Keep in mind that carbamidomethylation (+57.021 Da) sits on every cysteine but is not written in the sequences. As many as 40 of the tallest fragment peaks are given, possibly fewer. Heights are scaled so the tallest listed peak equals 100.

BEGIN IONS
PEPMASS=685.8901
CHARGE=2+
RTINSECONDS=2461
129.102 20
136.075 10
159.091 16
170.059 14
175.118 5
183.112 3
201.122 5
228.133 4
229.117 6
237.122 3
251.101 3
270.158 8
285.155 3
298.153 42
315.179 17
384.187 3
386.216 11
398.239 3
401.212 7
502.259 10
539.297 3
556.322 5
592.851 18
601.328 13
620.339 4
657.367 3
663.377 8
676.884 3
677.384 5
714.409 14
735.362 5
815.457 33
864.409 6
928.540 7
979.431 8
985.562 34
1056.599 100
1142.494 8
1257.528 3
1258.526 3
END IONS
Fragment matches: 1056.599 -> y10; 298.153 -> b2-NH3; 985.562 -> y9; 815.457 -> y7; 592.851 -> y11 2+; 315.179 -> b2; 159.091 -> imm(W); 714.409 -> y6; 601.328 -> y5; 386.216 -> b3; 502.259 -> y4; 401.212 -> y3; 928.540 -> y8; 175.118 -> y1; 201.122 -> internal VT; 677.384 -> precursor-H2O 2+ iso1; 556.322 -> b5; 539.297 -> b5-NH3; 384.187 -> y3-NH3; 676.884 -> precursor-H2O 2+; 657.367 -> b6; 183.112 -> internal VT-H2O
Possible sequences:
1. WKAGLTIVTPER (near certain)
Modified residues: none; Elemental formula: C63H103N17O17; Calculated monoisotopic mass: 1369.7718 Da; Error: -4.5 ppm; Matched intensity: 75%; Cleavages seen: 10 of 11; Protein: Arf-GAP with dual PH domain-containing protein 2 (ADAP2, Q9NPF8); Residues: 326-337; Neutral mass: 1369.766 Da

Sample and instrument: Taxonomy: Homo sapiens. The peptides result from digestion with trypsin. MS2 fragmentation method: HCD.